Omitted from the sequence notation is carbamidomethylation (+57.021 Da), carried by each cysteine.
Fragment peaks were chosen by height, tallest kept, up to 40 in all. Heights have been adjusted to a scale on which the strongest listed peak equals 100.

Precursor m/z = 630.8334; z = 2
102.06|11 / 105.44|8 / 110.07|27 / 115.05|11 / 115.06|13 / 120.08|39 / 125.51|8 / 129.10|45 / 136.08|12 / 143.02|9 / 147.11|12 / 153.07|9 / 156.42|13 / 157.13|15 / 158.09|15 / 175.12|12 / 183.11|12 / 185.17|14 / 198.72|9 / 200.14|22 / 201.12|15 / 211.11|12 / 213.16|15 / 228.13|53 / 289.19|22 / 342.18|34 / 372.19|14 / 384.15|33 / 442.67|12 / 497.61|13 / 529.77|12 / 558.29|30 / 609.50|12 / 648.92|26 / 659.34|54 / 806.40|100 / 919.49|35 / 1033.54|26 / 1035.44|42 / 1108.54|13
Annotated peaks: nothing assigned
Proposed peptides: none found

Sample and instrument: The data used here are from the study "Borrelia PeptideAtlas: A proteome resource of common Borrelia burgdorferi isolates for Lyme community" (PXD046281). Organism: Borreliella burgdorferi. Sample conditions: run type: fraction series; strain: B31-5A4; extract: total proteome, high pH reversed-phase fractionation; fraction: fraction 13.